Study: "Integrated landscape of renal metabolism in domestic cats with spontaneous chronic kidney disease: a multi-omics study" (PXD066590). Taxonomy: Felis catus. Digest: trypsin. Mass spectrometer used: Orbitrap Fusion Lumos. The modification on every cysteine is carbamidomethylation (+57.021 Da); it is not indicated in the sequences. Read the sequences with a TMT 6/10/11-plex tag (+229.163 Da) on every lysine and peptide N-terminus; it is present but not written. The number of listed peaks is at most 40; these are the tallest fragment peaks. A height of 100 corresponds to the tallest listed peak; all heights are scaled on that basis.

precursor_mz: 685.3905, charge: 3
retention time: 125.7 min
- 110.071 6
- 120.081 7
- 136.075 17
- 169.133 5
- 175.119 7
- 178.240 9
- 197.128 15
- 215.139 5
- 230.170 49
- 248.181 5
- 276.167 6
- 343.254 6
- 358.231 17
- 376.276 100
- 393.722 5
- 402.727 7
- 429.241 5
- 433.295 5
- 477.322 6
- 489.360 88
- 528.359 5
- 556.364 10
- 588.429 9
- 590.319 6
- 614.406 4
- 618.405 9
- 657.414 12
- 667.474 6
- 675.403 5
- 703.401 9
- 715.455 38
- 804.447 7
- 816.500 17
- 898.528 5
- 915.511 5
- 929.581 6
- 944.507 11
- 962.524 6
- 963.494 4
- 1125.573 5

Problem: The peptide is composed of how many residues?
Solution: It has 14 residues.

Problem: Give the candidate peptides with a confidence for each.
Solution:
  VNM(+15.99)ITASYITPELK [high, 99%]

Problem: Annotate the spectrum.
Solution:
m/z 376.276: y1
m/z 489.360: y2
m/z 230.170: cleaved tag
m/z 715.455: y4
m/z 816.500: y5
m/z 136.075: Imm-Y
m/z 358.231: y4 2+
m/z 197.128: internal IT-H2O
m/z 944.507: b7-H2O
m/z 703.401: b4
m/z 618.405: y3
m/z 804.447: b5
m/z 962.524: b7
m/z 929.581: y6
m/z 590.319: b3
m/z 215.139: internal IT
m/z 1125.573: b8
m/z 675.403: a4

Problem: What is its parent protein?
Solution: Saccharopine dehydrogenase (NAD(+), L-glutamate-forming) (AASS, A0ABI7W0N0), residues 644 to 657.

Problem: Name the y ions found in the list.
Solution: y1, y2, y3, y4, y5 and y6.